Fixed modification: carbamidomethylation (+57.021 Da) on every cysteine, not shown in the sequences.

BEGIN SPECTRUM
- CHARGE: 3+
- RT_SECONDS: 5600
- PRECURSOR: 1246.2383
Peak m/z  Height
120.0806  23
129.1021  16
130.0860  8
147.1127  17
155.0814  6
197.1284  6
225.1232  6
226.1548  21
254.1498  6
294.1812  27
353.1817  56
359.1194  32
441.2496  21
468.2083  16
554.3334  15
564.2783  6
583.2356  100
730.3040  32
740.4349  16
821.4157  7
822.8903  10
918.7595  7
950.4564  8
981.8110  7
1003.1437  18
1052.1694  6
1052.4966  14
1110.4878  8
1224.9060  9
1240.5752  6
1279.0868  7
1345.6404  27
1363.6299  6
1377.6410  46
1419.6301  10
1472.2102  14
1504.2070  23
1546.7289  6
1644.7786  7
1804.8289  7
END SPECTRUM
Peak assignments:
147.1127,y1 +K
294.1812,y2 +F
441.2496,y3 +F
554.3334,y4 +L
740.4349,y6 +SV
1419.6301,y12
1644.7786,y14 +PK
822.8903,y14^2+
1377.6410,y24^2+
1504.2070,y27^2+ +PGV
225.1232,b2 +(pyro)-QI
353.1817,b3 +Q
468.2083,b4 +D
583.2356,b5 +D
730.3040,b6 +F
1546.7289,b14
129.1021,y1-H2O
130.0860,y1-NH3
1345.6404,y24-CH4SO^2+
1472.2102,y27-CH4SO^2+
197.1284,a2
1224.9060,parent-CH4SO^3+
155.0814,internal PG
226.1548,internal PK
254.1498,internal PGV
359.1194,internal QDD
564.2783,internal PTHLD
120.0806,F immonium
Candidate sequences:
  (pyro)-QIQDDFPGVPTHLDSAVECPKGECM(ox)ADSVLFFK	confident, 99%
Mods: cyclisation to pyroglutamate on the N-terminus and oxidation on M25; Chemical formula: C164H246N40O54S3; Matched intensity: 85%; Cleavages seen: 14 of 32; Measured neutral mass: 3735.693 Da; Order not shown by the fragments: Q1-I2, P7-V9, P10-D14, S15-C19, P20-K21, G22-D27, S28-V29

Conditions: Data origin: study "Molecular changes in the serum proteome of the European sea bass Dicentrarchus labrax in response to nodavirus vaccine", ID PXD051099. The sample was obtained from Dicentrarchus labrax. Conditions of this sample: material: blood serum. The peptides come from proteins digested with trypsin. Measured on Orbitrap Exploris 480.